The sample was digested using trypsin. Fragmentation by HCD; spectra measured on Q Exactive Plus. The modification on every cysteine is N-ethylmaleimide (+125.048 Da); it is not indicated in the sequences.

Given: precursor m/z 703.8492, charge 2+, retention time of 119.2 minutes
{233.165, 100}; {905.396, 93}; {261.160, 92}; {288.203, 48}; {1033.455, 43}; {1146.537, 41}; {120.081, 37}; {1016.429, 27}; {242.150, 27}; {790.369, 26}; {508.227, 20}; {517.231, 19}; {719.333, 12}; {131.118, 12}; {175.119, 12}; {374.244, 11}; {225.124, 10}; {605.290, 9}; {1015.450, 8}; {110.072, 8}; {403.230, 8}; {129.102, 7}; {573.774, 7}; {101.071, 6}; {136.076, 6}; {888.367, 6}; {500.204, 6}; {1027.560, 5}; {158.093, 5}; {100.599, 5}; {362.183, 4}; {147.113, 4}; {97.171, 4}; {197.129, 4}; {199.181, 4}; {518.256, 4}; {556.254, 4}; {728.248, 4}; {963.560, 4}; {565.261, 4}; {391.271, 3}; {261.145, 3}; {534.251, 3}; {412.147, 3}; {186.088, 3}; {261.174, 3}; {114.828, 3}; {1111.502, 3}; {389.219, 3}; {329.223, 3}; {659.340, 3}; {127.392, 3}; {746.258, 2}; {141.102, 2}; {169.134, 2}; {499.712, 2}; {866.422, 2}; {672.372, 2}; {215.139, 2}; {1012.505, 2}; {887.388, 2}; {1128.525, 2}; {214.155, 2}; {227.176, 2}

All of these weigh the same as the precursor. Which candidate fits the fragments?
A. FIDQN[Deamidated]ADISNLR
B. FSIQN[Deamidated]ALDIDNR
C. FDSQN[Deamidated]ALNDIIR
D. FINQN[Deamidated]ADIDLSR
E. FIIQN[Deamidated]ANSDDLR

Candidate E: FIIQN[Deamidated]ANSDDLR.

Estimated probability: 0.99
Matched peaks: 175.12 y1 | 288.20 y2 | 403.23 y3 | 518.26 y4 | 605.29 y5 | 719.33 y6 | 790.37 y7 | 905.40 y8 | 1033.46 y9 | 517.23 y9++ | 1146.54 y10 | 573.77 y10++ | 261.16 b2 | 374.24 b3 | 158.09 y1-NH3 | 887.39 y8-H2O | 888.37 y8-NH3 | 1015.45 y9-H2O | 1016.43 y9-NH3 | 508.23 y9-H2O++ | 1128.53 y10-H2O | 565.26 y10-NH3++ | 233.17 a2 | 186.09 AN internal | 199.18 II-CO internal | 214.16 IQ-CO internal | 227.18 II internal | 242.15 IQ internal | 101.07 Q immonium | 120.08 F immonium